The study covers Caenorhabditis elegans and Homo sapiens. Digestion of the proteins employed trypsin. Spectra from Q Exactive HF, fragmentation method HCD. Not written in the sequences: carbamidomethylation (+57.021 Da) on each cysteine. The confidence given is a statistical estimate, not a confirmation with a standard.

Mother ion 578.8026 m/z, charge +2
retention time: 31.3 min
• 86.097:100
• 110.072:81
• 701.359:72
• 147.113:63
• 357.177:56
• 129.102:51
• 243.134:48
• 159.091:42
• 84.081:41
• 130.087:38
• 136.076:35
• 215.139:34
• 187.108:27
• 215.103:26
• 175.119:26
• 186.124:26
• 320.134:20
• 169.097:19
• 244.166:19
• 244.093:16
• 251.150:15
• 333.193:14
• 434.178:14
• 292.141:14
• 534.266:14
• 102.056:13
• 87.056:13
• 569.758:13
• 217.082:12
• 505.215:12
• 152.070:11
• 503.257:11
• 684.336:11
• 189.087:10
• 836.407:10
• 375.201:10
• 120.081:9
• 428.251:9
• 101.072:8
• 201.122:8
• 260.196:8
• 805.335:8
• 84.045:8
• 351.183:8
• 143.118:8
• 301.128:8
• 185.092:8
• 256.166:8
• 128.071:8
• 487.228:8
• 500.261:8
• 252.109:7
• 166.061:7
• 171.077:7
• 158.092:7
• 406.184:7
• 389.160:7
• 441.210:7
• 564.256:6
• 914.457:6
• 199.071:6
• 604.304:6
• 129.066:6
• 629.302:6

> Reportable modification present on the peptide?
None to report.

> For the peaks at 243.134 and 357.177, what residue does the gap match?
The residue mass of asparagine (N) is 114.043, which matches the gap of 114.043.

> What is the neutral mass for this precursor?
Evaluating 2 × (m/z − 1.00728) gives 1155.591 Da.

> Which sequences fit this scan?
IENVPTGANNK, 99%

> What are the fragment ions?
- 147.113: y1
- 375.201: y3
- 503.257: y5
- 604.304: y6
- 701.359: y7
- 351.183: y7 2+
- 243.134: b2
- 357.177: b3
- 129.102: y1-H2O
- 130.087: y1-NH3
- 684.336: y7-NH3
- 215.139: a2
- 441.210: int(PTGAN)
- 84.045: imm E-H2O
- 84.081: imm K-NH3
- 86.097: imm L/I
- 87.056: imm N
- 102.056: imm E